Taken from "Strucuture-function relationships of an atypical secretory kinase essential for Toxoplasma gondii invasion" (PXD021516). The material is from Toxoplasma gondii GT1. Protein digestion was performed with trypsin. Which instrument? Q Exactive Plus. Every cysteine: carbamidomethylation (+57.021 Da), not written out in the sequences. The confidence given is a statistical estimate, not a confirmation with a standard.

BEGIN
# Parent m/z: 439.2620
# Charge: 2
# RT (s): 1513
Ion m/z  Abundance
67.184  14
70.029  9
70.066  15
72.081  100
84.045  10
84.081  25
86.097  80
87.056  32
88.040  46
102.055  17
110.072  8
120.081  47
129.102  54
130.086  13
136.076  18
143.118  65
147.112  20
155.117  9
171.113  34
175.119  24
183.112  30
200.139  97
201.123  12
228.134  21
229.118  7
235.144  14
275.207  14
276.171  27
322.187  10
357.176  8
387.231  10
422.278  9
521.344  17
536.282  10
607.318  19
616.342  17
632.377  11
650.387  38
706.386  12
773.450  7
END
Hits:
* NLEVFKK, probability 99%
Modified residues: none
Monoisotopic mass: 876.5069 Da
Mass error: +2.9 ppm
Explained intensity: 64%
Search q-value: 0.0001
Protein match: Myosin-A (O00934)
Protein positions: 387-393
Protein's organism: Toxoplasma gondii
Neutral mass: 876.509 Da
Residues whose order the peaks leave open: N1-L2
Marked peaks: {"Imm-V": 72.08, "Imm-E-H2O": 84.05, "Imm-K-NH3": 84.08, "Imm-L/I": 86.10, "a_1+": 87.06, "Imm-E": 102.06, "Imm-F": 120.08, "y_1-H2O+": 129.10, "y_1-NH3+": 130.09, "y_1+": 147.11, "a_2+": 200.14, "internal EV-CO": 201.12, "b_2+": 228.13, "internal EV": 229.12, "y_2+": 275.21, "internal FK": 276.17, "b_3+": 357.18, "y_3+": 422.28, "y_4+": 521.34, "y_5-H2O+": 632.38, "y_5+": 650.39}